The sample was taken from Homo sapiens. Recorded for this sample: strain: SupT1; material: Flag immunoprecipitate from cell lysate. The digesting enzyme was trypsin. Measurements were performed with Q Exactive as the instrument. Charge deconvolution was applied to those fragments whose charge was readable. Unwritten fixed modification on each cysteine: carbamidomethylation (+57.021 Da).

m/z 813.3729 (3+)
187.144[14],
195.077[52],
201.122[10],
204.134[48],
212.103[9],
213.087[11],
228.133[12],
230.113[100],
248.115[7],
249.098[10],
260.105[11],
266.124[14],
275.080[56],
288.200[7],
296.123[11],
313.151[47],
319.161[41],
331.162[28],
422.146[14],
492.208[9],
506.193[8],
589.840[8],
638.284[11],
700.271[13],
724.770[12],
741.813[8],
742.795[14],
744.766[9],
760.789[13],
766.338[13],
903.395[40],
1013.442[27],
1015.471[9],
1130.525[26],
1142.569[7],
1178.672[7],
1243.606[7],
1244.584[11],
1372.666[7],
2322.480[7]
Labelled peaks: 204.13 = y2 +GK; 319.16 = y3 +D; 638.28 = y5 +EW(+3.99); 766.34 = y6 +Q; 903.40 = y7 +H; 1130.53 = y9 +VQ; 1243.61 = y10 +L; 230.11 = b2 +TQ; 331.16 = b3 +T; 492.21 = y4-NH3; 1013.44 = y8-H2O; 212.10 = b2-H2O; 213.09 = b2-NH3; 313.15 = b3-H2O; 201.12 = int TV; 228.13 = int VQ; 260.11 = int VC; 266.12 = int QH; 275.08 = int CN; 422.15 = int CNF
Candidate peptides:
  TQTVCNFTDGALVQHQEW(+3.99)DGK (40%)
Measured neutral mass: 2437.097 Da